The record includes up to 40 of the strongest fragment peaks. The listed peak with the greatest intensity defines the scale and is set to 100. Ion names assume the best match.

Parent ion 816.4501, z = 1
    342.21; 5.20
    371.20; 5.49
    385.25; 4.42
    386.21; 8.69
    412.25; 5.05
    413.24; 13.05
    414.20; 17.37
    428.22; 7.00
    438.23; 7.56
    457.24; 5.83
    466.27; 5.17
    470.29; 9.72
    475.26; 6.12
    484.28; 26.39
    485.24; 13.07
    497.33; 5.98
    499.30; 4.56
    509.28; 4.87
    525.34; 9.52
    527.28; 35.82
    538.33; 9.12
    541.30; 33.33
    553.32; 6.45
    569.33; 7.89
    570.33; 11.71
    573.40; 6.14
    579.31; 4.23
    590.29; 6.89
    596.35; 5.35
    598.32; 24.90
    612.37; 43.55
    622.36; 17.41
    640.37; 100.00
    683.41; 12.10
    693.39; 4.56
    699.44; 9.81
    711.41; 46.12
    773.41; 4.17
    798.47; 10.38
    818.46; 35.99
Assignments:
  475.26 y6
  590.29 y7
  342.21 b3
  413.24 b4
  484.28 b5
  541.30 b6
  640.37 b7
  711.41 b8
  386.21 y5-H2O
  457.24 y6-H2O
  466.27 b5-H2O
  622.36 b7-H2O
  693.39 b8-H2O
  385.25 a4
  612.37 a7
  683.41 a8
  371.20 internal LDAA
Candidates:
1) LLDAAGVAS, very high, 99%
Modifications: none | Molecular formula: C35H61N9O13 | Error: +4.8 ppm | Intensity explained: 57% | Cleavages seen: 7 of 8 | From protein: 60 kDa heat shock protein, mitochondrial (HSPD1, P10809) | Position in protein: 529-537 | Species: Homo sapiens | Order not shown by the fragments: none

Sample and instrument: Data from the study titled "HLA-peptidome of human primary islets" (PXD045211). The sample derives from Homo sapiens. The sample: material: pancreatic islets; clinical group: non-diabetic donor; treatment: none (untreated); extract: HLA class I-bound peptides (W6/32 immunoprecipitation). Undigested sample; no protease applied. Data acquired on timsTOF SCP.